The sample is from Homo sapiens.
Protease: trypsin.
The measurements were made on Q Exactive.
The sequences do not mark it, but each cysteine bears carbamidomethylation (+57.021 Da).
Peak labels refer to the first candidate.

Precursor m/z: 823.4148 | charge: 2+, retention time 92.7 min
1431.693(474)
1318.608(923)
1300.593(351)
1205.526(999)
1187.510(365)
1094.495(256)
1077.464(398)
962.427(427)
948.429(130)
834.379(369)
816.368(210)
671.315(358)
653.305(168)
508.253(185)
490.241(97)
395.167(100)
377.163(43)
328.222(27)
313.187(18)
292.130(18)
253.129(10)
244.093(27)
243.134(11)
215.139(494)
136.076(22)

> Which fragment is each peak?
1205.526 [b9]; 1318.608 [b10]; 215.139 [y2]; 1431.693 [b11]; 1077.464 [b8]; 834.379 [b6]; 1187.510 [b9-H2O]; 671.315 [b5]; 1300.593 [b10-H2O]; 816.368 [b6-H2O]; 508.253 [b4]; 653.305 [b5-H2O]; 395.167 [b3]; 490.241 [b4-H2O]; 244.093 [QD internal]; 328.222 [y3]; 136.076 [imm(Y)]; 292.130 [YQ internal]

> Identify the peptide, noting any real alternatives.
EQHLYYQDQLLPV
Conf.: 0.99

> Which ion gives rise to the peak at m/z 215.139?
Identity of m/z 215.139: y2 - the last 2 residues (PV), charge 1+.

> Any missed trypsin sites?
It has none.

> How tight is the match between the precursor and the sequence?
Taking 823.4147 as the calculated m/z, the error equals +0.2 ppm.

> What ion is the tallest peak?
Ion b9 is the peak at m/z 1205.526: the first 9 residues (EQHLYYQDQ), charge 1+.